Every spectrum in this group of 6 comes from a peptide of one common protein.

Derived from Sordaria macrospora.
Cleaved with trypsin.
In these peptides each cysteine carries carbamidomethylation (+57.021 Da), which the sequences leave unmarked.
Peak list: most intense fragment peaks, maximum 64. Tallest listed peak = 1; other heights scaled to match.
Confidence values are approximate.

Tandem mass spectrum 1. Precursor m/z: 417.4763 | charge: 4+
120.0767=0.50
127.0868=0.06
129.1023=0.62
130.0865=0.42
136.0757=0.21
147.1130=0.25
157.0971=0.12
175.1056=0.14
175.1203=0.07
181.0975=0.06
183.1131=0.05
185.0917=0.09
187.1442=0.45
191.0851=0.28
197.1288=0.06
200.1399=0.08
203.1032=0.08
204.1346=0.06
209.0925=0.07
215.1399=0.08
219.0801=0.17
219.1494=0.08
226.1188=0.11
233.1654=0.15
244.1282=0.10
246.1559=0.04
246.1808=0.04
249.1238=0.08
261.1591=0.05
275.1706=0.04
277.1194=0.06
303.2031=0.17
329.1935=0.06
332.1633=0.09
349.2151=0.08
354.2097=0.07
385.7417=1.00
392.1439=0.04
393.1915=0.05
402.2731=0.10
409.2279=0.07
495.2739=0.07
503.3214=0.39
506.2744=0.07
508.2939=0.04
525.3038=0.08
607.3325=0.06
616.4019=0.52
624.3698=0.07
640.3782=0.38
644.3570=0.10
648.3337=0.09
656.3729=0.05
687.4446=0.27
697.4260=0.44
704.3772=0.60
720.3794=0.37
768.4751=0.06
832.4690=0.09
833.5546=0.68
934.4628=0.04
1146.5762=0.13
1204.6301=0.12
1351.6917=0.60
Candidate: TTIFEDKKPTLM[Oxidation]AR (99%)
Fragment ions:
  175.12 y1
  246.16 y2
  393.19 y3
  506.27 y4
  607.33 y5
  704.38 y6
  832.47 y7
  1204.63 y10
  1351.69 y11
  203.10 b2
  329.19 y3-64
  640.38 y6-64
  768.48 y7-64
  185.09 b2-18
  175.11 a2

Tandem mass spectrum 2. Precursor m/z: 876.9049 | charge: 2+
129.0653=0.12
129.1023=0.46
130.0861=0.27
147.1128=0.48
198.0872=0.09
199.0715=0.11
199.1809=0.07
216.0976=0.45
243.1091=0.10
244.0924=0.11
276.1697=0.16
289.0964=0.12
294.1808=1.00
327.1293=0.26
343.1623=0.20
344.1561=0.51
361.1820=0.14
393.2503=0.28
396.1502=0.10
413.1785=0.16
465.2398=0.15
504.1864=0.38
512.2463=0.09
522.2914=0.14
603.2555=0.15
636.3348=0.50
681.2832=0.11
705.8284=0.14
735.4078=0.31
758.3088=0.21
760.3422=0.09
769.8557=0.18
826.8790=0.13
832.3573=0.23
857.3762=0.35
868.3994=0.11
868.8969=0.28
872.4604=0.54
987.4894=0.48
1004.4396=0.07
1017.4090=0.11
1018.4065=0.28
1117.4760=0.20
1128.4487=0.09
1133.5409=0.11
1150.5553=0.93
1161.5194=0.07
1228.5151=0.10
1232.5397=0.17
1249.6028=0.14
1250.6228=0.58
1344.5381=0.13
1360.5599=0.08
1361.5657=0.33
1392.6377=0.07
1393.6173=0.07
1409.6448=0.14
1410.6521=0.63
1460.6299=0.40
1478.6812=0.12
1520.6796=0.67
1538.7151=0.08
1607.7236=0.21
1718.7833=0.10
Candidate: TNQCVYDHVNEVFK (99%)
Fragment ions:
  147.11 y1
  294.18 y2
  393.25 y3
  522.29 y4
  636.33 y5
  735.41 y6
  872.46 y7
  987.49 y8
  1150.56 y9
  1409.64 y11
  216.10 b2
  344.16 b3
  504.19 b4
  603.26 b5
  1018.41 b8
  1117.48 b9
  1360.56 b11
  129.10 y1-18
  130.09 y1-17
  276.17 y2-18
  1520.68 y12-17
  198.09 b2-18
  199.07 b2-17
  327.13 b3-17
  243.11 NQ internal
  244.09 NE internal
  289.10 QC internal
  343.16 VNE internal

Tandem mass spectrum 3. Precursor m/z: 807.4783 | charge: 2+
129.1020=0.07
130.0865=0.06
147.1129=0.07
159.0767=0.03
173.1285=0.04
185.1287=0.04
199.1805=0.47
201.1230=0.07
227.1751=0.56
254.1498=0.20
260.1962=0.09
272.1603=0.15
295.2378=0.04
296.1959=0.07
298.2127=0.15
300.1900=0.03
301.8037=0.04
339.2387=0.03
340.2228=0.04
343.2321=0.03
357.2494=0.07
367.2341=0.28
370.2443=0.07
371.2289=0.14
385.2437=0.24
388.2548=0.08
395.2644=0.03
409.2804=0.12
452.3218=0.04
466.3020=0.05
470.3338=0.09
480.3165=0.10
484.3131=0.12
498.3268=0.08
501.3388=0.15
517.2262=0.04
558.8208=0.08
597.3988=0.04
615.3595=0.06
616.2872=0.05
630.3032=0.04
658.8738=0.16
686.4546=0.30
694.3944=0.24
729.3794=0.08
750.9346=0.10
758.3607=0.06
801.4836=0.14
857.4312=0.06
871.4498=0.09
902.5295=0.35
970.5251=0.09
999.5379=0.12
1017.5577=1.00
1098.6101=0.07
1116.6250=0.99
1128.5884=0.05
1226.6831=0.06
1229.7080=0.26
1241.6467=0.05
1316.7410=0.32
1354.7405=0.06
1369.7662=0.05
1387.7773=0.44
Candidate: ILASLVDTDGKIQIK (99%)
Fragment ions:
  147.11 y1
  260.20 y2
  388.25 y3
  501.34 y4
  686.45 y6
  801.48 y7
  902.53 y8
  1017.56 y9
  1116.63 y10
  558.82 y10^2+
  1229.71 y11
  615.36 y11^2+
  1316.74 y12
  658.87 y12^2+
  1387.78 y13
  694.39 y13^2+
  750.93 y14^2+
  227.18 b2
  298.21 b3
  385.24 b4
  498.33 b5
  597.40 b6
  129.10 y1-18
  130.09 y1-17
  370.24 y3-18
  371.23 y3-17
  484.31 y4-17
  999.54 y9-18
  1098.61 y10-18
  1369.77 y13-18
  367.23 b4-18
  480.32 b5-18
  199.18 a2
  357.25 a4
  470.33 a5
  159.08 AS internal
  173.13 SL-28 internal
  185.13 LA internal
  201.12 SL internal
  254.15 LAS-18 internal
  272.16 LAS internal
  300.19 SLV internal

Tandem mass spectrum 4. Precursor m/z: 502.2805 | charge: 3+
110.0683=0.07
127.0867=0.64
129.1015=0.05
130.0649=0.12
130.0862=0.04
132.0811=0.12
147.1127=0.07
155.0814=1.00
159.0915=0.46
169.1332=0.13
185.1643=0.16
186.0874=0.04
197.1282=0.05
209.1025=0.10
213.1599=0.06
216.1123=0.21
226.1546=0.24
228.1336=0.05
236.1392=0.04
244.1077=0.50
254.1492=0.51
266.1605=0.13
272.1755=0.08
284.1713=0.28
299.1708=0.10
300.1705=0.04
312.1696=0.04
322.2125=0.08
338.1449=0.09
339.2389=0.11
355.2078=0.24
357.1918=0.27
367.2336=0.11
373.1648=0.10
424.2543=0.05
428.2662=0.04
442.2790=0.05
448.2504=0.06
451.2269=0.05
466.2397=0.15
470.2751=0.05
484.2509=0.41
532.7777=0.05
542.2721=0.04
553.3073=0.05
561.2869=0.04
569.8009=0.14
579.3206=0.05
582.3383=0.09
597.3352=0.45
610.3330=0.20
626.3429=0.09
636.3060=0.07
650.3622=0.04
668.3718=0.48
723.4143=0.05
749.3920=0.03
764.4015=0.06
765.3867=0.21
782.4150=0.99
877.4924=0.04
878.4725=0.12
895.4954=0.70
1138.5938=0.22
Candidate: GPVLGWLNAIEAHK (99%)
Fragment ions:
  147.11 y1
  284.17 y2
  355.21 y3
  484.25 y4
  597.34 y5
  299.17 y5^2+
  668.37 y6
  782.42 y7
  895.50 y8
  448.25 y8^2+
  1138.59 y10
  569.80 y10^2+
  626.34 y11^2+
  155.08 b2
  254.15 b3
  367.23 b4
  424.25 b5
  610.33 b6
  723.41 b7
  129.10 y1-18
  130.09 y1-17
  266.16 y2-18
  466.24 y4-18
  579.32 y5-18
  650.36 y6-18
  764.40 y7-18
  765.39 y7-17
  877.49 y8-18
  878.47 y8-17
  532.78 y9-17^2+
  561.29 y10-17^2+
  236.14 b3-18
  127.09 a2
  226.15 a3
  339.24 a4
  582.34 a6
  169.13 PV-28 internal
  185.16 VL-28 internal
  186.09 NA internal
  197.13 PV internal
  209.10 AH internal
  213.16 VL internal
  216.11 GW-28 internal
  228.13 LN internal
  244.11 GW internal
  272.18 WL-28 internal
  300.17 WL internal
  338.14 EAH internal
  357.19 LGW internal
  451.23 IEAH internal
  470.28 LGWL internal
  159.09 W immonium

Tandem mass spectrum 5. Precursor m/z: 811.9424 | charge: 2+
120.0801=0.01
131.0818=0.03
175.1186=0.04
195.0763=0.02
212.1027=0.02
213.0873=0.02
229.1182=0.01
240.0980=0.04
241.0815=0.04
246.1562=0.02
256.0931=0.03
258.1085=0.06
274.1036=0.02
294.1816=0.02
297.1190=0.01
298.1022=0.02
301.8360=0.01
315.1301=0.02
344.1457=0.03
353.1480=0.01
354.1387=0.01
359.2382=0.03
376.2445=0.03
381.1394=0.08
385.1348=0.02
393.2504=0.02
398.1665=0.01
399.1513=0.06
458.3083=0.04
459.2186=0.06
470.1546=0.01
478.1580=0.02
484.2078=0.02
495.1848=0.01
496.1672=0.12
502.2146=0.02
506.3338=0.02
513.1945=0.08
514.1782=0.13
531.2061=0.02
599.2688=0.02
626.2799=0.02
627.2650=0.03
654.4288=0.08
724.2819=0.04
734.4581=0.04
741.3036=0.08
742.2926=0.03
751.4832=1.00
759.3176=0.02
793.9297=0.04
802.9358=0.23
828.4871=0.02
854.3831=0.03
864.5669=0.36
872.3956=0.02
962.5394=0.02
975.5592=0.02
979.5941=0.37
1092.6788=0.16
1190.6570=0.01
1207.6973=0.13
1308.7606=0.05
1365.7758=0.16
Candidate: QEGTDLDLPPVVLAR (99%)
Fragment ions:
  175.12 y1
  246.16 y2
  359.24 y3
  458.31 y4
  654.43 y6
  751.48 y7
  376.24 y7^2+
  864.57 y8
  979.59 y9
  1092.68 y10
  1207.70 y11
  1308.76 y12
  1365.78 y13
  258.11 b2
  315.13 b3
  531.21 b5
  759.32 b7
  872.40 b8
  734.46 y7-17
  240.10 b2-18
  241.08 b2-17
  297.12 b3-18
  298.10 b3-17
  398.17 b4-18
  399.15 b4-17
  513.19 b5-18
  514.18 b5-17
  626.28 b6-18
  627.27 b6-17
  741.30 b7-18
  742.29 b7-17
  854.38 b8-18
  802.94 precursor-18^2+
  229.12 DL internal
  256.09 GTD-18 internal
  274.10 GTD internal
  294.18 PPV internal
  344.15 DLD internal
  393.25 PPVV internal
  506.33 PPVVL internal

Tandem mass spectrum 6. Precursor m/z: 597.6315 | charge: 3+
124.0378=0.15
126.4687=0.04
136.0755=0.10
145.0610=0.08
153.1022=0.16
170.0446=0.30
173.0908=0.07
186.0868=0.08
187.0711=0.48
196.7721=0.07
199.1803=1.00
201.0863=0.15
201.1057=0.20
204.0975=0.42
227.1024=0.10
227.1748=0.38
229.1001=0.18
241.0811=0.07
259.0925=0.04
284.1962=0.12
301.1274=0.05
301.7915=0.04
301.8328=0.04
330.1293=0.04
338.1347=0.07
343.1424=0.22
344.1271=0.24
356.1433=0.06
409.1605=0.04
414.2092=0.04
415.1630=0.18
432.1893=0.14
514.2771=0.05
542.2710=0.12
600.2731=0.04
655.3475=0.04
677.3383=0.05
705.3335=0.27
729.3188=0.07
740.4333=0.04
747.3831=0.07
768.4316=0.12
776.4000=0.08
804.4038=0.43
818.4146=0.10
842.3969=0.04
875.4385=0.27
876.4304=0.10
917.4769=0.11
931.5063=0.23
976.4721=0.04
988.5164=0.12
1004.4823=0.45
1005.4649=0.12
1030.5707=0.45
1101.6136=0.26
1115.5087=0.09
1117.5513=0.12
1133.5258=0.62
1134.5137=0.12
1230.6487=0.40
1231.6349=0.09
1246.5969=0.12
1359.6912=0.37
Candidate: LLGAYLHYVAEEPMNA (99%)
Fragment ions:
  204.10 y2
  432.19 y4
  227.17 b2
  284.20 b3
  768.43 b7
  931.51 b8
  1030.57 b9
  1101.61 b10
  1230.65 b11
  1359.69 b12
  186.09 y2-18
  187.07 y2-17
  415.16 y4-17
  199.18 a2
  173.09 AE-28 internal
  201.09 AE internal
  201.11 PM-28 internal
  227.10 EP internal
  229.10 PM internal
  241.08 EE-18 internal
  259.09 EE internal
  301.13 HY internal
  330.13 AEE internal
  338.13 EEP-18 internal
  343.14 PMN internal
  356.14 EEP internal
  414.21 YLH internal
  136.08 Y immonium

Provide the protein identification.
Peptidase M20 dimerisation domain-containing protein (SMACR_06937, A0A8S8ZS56).

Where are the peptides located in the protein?
QEGTDLDLPPVVLAR (125-139), GPVLGWLNAIEAHK (191-204), ILASLVDTDGKIQIK (302-316), TTIFEDKKPTLMAR (351-364), TNQCVYDHVNEVFK (409-422), LLGAYLHYVAEEPMNA (518-533).

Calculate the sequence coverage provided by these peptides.
A total of 88 of 533 residues (17%).